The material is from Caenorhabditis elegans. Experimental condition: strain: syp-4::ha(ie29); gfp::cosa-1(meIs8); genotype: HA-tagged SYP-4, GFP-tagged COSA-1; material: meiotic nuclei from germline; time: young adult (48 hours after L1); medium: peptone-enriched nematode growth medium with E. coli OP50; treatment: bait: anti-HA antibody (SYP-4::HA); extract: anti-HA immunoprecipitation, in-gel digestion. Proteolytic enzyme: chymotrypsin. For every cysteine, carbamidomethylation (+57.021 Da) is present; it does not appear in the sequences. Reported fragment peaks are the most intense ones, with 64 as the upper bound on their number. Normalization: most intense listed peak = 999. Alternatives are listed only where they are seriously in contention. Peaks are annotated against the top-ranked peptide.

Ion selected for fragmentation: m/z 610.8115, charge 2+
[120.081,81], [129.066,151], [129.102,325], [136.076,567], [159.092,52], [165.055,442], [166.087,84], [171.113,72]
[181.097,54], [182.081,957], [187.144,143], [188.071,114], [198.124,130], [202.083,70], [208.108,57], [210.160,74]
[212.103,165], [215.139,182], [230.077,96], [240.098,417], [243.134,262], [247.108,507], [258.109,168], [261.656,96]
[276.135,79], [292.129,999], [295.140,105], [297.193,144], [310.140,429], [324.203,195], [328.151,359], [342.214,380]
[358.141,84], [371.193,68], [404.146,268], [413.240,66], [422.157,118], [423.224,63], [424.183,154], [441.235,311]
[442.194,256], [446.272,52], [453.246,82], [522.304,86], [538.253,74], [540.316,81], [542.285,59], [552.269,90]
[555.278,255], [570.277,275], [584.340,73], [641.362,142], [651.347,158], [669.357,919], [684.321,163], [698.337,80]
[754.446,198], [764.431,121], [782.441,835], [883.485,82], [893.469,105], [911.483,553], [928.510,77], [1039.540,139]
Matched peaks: 182.081 [y1 +Y], 310.140 [y2 +Q], 552.269 [y4 +LE], 342.214 [b3 +KVN], 540.316 [b5 +PT], 669.357 [b6 +E], 782.441 [b7 +L], 911.483 [b8 +E], 1039.540 [b9 +Q], 292.129 [y2-18], 422.157 [y3-17], 210.160 [b2-18], 324.203 [b3-18], 522.304 [b5-18], 261.656 [b5-18^2+], 651.347 [b6-18], 764.431 [b7-18], 893.469 [b8-18], 641.362 [a6], 754.446 [a7], 883.485 [a8], 212.103 [internal NP], 215.139 [internal EL-28], 240.098 [internal EQ-18], 243.134 [internal EL], 258.109 [internal EQ], 328.151 [internal PTE], 371.193 [internal LEQ], 441.235 [internal PTEL], 442.194 [internal NPTE], 570.277 [internal PTELE], 698.337 [internal PTELEQ], 136.076 [immonium Y]
Top candidate: KVNPTELEQY [secure]
Formula: C54H85N13O19
Backbone bonds with an ion: 6 of 9
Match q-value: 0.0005
Neutral mass: 1219.608 Da
Order taken from the database: K1-N3, P4-T5